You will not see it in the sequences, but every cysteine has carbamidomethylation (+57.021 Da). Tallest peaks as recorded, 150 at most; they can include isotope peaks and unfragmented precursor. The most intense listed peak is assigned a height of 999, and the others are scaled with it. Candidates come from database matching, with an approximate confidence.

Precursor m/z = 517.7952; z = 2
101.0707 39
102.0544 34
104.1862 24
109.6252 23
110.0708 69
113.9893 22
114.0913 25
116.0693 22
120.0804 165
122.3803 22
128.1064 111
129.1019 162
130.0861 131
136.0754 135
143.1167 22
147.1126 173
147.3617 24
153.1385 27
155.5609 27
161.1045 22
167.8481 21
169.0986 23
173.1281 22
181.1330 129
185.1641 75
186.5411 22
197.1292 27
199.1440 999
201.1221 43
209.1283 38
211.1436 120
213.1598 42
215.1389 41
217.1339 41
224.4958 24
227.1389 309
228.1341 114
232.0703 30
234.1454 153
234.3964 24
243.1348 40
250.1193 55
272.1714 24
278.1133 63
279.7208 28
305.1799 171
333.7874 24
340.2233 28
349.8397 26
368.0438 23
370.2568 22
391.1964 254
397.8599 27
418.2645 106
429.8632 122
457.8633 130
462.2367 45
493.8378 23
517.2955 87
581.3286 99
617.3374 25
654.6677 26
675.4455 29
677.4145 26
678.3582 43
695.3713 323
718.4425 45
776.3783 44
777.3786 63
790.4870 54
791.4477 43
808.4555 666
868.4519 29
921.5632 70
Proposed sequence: [Acetyl]-AILNYIASK
Conf.: 0.99
Modified residues: acetylation on the N-terminus
Chemical formula: C48H79N11O14
Precursor mass error: -4.8 ppm
Share of listed intensity explained: 63%
Bond coverage: 7 of 8
Precursor neutral mass: 1033.576 Da
Explained peaks: 147.1126 y1, 234.1454 y2, 305.1799 y3, 418.2645 y4, 581.3286 y5, 695.3713 y6, 808.4555 y7, 227.1389 b2, 340.2233 b3, 129.1019 y1-H2O, 130.0861 y1-NH3, 201.1221 y4-NH3²⁺, 209.1283 b2-H2O, 199.1440 a2, 228.1341 int. LN, 250.1193 int. NY-CO, 278.1133 int. NY, 391.1964 int. LNY, 462.2367 int. NYIA, 136.0754 imm Y

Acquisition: Taxon: Homo sapiens. Digested with trypsin. Fragmentation = HCD.